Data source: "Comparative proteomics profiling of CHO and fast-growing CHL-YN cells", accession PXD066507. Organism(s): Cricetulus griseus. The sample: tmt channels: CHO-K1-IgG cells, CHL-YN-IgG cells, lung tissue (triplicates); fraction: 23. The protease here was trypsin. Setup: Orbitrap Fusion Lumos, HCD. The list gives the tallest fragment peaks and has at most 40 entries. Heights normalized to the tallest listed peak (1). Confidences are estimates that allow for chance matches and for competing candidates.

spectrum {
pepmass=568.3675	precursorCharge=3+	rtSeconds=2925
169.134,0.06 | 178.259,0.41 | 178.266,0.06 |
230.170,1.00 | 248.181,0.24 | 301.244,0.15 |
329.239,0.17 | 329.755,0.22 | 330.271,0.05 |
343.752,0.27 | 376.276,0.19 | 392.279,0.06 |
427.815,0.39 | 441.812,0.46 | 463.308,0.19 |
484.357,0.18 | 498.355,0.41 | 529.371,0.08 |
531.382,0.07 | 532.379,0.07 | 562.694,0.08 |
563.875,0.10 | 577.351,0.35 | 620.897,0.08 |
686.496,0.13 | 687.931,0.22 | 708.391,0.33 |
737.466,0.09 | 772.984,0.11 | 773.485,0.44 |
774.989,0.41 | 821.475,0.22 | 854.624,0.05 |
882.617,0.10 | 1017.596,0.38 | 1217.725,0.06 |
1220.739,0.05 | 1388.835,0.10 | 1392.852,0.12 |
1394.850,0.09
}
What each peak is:
m/z 376.276: y1 +K(+229.16)
m/z 463.308: y2 +S
m/z 577.351: y3 +N
m/z 708.391: y4 +M
m/z 821.475: y5 +L
m/z 1017.596: y7 +PV
m/z 687.931: y8^2 +K(+229.16)
m/z 329.239: b1 +(+229.16)-V
m/z 686.496: b2 +K(+229.16)
m/z 343.752: b2^2
m/z 392.279: b3^2 +P
m/z 882.617: b4 +V
m/z 441.812: b4^2
m/z 498.355: b5^2 +L
m/z 563.875: b6^2 +M
m/z 620.897: b7^2 +N
m/z 301.244: a1
m/z 854.624: a4
m/z 562.694: parent-NH3^3
m/z 230.170: whole tag
Possible sequences: {"(+229.16)-VK(+229.16)PVLMNSK(+229.16)": 0.99}
Formula: C69[13C]12H142N15[15N]3O18S
Calculated monoisotopic mass: 1702.0784 Da
Precursor error: +1.3 ppm
Bond coverage: 8 of 8
Order not shown by the fragments: none